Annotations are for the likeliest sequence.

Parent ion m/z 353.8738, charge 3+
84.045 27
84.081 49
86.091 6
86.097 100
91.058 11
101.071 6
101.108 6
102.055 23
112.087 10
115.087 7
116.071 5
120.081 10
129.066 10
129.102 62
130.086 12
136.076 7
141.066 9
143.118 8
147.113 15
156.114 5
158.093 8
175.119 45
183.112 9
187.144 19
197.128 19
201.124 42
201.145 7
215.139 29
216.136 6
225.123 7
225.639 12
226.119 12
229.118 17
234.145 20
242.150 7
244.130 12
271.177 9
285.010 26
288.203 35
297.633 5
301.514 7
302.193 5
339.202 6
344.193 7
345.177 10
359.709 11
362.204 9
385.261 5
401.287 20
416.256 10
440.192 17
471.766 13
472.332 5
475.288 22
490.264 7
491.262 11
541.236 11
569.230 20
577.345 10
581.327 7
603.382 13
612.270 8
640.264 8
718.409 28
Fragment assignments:
147.113: y1
234.145: y2
362.204: y3
475.288: y4
603.382: y5
302.193: y5^2
718.409: y6
359.709: y6^2
416.256: y7^2
229.118: b2
129.102: y1-H2O
130.086: y1-NH3
216.136: y2-H2O
344.193: y3-H2O
345.177: y3-NH3
471.766: y8-H2O^2
201.124: a2
84.045: imm. E-H2O
84.081: imm. K-NH3
86.097: imm. L/I
101.071: imm. Q
101.108: imm. K
102.055: imm. E
Assignment: VEIDKLQSK
Match probability: 99%
Modified residues: none; Error: +2.3 ppm; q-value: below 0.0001; Neutral mass: 1058.600 Da; Order taken from the database: V1-E2

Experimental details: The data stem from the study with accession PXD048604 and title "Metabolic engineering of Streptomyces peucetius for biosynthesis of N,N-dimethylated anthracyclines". The sample comes from Streptomyces peucetius subsp. caesius. Proteins were proteolysed with trypsin. MS2 spectra: HCD, acquired on Q Exactive HF.